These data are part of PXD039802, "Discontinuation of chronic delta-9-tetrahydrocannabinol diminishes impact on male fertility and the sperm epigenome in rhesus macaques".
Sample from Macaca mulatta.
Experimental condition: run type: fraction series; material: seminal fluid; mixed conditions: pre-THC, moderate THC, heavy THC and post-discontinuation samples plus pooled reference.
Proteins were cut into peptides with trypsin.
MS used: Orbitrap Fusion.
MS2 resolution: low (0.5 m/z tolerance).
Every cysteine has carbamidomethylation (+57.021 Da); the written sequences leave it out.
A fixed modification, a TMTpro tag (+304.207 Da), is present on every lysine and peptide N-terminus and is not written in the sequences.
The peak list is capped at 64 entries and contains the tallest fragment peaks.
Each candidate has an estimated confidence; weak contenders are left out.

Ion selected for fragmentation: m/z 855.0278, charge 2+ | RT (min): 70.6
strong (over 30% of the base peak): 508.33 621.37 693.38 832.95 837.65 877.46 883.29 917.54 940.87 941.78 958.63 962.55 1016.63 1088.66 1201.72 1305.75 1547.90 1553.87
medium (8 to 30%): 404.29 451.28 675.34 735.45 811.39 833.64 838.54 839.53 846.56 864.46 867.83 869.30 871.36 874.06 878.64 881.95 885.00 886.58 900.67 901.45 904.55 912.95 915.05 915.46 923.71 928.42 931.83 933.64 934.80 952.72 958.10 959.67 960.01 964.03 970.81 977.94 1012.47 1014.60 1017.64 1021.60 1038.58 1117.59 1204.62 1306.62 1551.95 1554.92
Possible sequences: {"VTSTPNAILGK": "99%"}
PTMs: only the fixed ones
Calculated monoisotopic mass: 1708.0380 Da
Error: +1.8 ppm
Intensity explained: 36%
Bonds covered: 8 of 10
From protein: Protein-glutamine gamma-glutamyltransferase 4 (TGM4, A0A5F8AHV0)
Location: 105-115
Precursor neutral mass: 1708.041 Da
Termini: one end was not made by the enzyme
Explained peaks: 404.29 (b1) | 451.28 (y1) | 508.33 (y2) | 621.37 (y3) | 675.34 (b4-18) | 693.38 (b4) | 904.55 (b6) | 1016.63 (y7) | 1017.64 (y7 isotope) | 1088.66 (b8) | 1117.59 (y8) | 1201.72 (b9) | 1204.62 (y9) | 1305.75 (y10) | 1306.62 (y10 isotope)